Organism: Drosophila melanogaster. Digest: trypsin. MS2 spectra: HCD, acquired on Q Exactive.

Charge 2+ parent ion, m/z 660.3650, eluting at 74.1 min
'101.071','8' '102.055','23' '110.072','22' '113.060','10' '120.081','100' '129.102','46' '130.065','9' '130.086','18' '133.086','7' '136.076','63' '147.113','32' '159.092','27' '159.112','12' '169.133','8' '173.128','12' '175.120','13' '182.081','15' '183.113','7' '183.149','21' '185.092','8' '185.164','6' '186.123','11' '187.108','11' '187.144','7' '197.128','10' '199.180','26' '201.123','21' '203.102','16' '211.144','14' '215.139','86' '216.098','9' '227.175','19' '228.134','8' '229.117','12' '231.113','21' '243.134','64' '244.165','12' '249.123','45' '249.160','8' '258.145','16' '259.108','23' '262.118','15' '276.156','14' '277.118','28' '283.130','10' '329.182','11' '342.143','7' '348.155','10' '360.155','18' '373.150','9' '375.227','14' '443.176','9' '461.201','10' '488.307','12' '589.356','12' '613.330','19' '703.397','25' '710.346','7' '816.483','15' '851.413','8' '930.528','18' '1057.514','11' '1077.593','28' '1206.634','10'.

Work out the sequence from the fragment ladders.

With a charge of 2+, the precursor at m/z 660.3650 amounts to 1318.715 Da as a neutral molecule.

y ions, from the C-terminus, starting at water plus a proton (19.018):
y1 147.113: +128.095 = K
y2 276.156: +129.043 = E
y3 375.227: +99.071 = V
y4 488.307: +113.080 = L/I
y5 589.356: +101.049 = T
y6 703.397: +114.041 = N
y7 816.483: +113.086 = L/I
y8 930.528: +114.045 = N
y9 1077.593: +147.065 = F
y10 1206.634: +129.041 = E
What is left from the last y ion to MH+: 113.09 = L/I

The peptide assignment is IEFNLNTLVEK, for which the calculated mass is 1318.713 Da. Telling L from I takes more than these masses.

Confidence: near certain, 99%
Assignments: 102.055 = Imm-E, 120.081 = Imm-F, 129.102 = y1-H2O, 130.086 = y1-NH3, 147.113 = y1, 215.139 = a2, 243.134 = b2, 258.145 = y2-H2O, 276.156 = y2, 329.182 = int. LNT, 375.227 = y3, 488.307 = y4, 589.356 = y5, 703.397 = y6, 816.483 = y7, 930.528 = y8, 1077.593 = y9, 1206.634 = y10